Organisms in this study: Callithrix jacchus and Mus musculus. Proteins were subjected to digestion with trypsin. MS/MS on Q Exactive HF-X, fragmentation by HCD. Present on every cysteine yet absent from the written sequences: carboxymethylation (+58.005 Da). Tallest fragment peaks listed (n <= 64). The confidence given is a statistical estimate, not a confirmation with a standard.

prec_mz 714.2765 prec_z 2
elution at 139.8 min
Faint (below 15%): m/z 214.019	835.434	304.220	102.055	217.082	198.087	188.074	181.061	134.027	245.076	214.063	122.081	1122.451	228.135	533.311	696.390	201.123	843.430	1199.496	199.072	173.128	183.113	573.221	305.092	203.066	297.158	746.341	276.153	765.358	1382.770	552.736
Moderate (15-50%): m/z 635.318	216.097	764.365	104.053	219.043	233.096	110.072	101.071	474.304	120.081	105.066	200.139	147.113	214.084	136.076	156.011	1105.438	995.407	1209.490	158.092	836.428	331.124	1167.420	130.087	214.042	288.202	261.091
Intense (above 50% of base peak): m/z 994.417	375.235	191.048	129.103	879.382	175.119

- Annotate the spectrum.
  m/z 175.119: y1
m/z 288.202: y2
m/z 375.235: y3
m/z 474.304: y4
m/z 635.318: y5
m/z 764.365: y6
m/z 879.382: y7
m/z 994.417: y8
m/z 1209.490: y10
m/z 219.043: b2
m/z 158.092: y1-NH3
m/z 746.341: y6-H2O
m/z 1105.438: y9-NH3
m/z 552.736: y9-H2O++
m/z 191.048: a2
m/z 173.128: int. SL-CO
m/z 183.113: int. SL-H2O
m/z 198.087: int. SQ-H2O
m/z 201.123: int. SL
m/z 216.097: int. SQ
m/z 217.082: int. DE-CO
m/z 233.096: int. CV-CO
m/z 245.076: int. DE
m/z 261.091: int. CV
m/z 331.124: int. SQD
m/z 101.071: imm Q
m/z 102.055: imm E

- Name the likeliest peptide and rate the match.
  GCSQDDECVSLR - near certain